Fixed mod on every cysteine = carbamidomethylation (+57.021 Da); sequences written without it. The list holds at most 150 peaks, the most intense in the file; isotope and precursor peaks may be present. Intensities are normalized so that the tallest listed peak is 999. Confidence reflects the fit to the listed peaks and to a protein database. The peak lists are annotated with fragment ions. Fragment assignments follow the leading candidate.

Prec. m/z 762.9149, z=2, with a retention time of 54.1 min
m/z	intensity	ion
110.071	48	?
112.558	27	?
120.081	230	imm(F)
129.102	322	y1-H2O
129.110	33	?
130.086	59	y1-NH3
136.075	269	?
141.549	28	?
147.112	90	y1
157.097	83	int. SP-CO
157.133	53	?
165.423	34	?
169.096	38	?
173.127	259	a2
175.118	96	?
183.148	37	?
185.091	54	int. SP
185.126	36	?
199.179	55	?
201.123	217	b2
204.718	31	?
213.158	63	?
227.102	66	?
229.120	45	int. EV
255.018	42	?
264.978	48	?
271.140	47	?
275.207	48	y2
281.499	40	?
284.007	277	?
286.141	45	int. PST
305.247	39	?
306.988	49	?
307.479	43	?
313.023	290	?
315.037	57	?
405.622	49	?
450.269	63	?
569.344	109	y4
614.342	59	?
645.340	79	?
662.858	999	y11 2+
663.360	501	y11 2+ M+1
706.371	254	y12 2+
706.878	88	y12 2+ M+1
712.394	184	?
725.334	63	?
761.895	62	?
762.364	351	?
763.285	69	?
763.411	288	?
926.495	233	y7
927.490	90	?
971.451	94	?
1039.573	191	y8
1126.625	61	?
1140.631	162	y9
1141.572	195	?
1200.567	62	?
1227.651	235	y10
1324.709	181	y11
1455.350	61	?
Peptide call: ISPSTIEEVFFKK
Confidence in the match: high, 99%
Elemental formula: C72H113N15O21; Calculated monoisotopic mass: 1523.8235 Da; Precursor error: -5.4 ppm; Explained intensity: 55%; Taxon: Homo sapiens; Observed mass: 1523.815 Da

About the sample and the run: The sample material stems from Homo sapiens. Precursors were fragmented using HCD.